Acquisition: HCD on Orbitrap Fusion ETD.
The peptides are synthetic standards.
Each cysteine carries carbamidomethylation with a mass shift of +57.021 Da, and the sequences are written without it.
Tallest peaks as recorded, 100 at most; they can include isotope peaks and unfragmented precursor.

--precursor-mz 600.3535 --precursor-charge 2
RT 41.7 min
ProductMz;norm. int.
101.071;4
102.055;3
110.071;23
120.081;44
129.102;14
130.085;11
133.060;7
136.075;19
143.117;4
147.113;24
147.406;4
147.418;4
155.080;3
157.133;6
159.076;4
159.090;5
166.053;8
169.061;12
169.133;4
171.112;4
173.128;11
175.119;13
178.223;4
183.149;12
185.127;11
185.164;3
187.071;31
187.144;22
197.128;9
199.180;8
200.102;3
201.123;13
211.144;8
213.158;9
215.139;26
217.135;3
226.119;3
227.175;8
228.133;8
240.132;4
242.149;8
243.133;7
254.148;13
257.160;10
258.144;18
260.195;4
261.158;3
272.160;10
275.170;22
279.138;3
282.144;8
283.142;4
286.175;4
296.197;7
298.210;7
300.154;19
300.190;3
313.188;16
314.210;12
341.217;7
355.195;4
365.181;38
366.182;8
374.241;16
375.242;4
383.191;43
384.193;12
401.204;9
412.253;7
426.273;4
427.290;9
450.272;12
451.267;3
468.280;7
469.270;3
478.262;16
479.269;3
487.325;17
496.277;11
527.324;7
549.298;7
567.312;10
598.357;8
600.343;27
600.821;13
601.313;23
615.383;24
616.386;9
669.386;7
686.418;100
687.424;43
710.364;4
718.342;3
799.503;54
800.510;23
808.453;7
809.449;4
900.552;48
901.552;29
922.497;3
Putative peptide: EGLTLAQLVQK, probability 99%
Modifications: none; Elemental formula: C53H94N14O17; Calculated monoisotopic mass: 1198.6921 Da; Precursor error: +0.3 ppm; Bonds covered: 9 of 10; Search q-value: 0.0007; Neutral mass: 1198.692 Da; Cleavage: one end was not made by the enzyme
Labelled peaks:
ion	m/z
imm(Q)	101.071
a(1)	102.055
y(1)-H2O	129.102
y(1)-NH3	130.085
internal GL-CO	143.117
y(1)	147.113
internal LA-CO	157.133
a(2)	159.076
b(2)-H2O	169.061
internal GL	171.112
internal LA	185.127
internal LV-CO	185.164
b(2)	187.071
internal LT-CO	187.144
internal LT-H2O	197.128
internal AQ	200.102
internal LV	213.158
internal LT	215.139
internal VQ	228.133
internal QL	242.149
y(2)-H2O	257.160
y(2)-NH3	258.144
a(3)	272.160
y(2)	275.170
b(3)-H2O	282.144
b(3)-H2O 13C	283.142
internal TLA	286.175
b(3)	300.154
internal LAQ	313.188
internal QLV	341.217
y(3)	374.241
y(3) 13C	375.242
b(4)-H2O	383.191
b(4)-H2O 13C	384.193
b(4)	401.204
internal AQLV	412.253
internal LAQL	426.273
internal QLVQ	469.270
y(4)	487.325
b(5)-H2O	496.277
y(10)-NH3++	527.324
b(6)-H2O	567.312
y(5)-NH3	598.357
y(5)	615.383
y(5) 13C	616.386
y(6)-NH3	669.386
y(6)	686.418
y(6) 13C	687.424
y(7)	799.503
y(7) 13C	800.510
b(8)-H2O	808.453
b(8)-H2O 13C	809.449
y(8)	900.552
y(8) 13C	901.552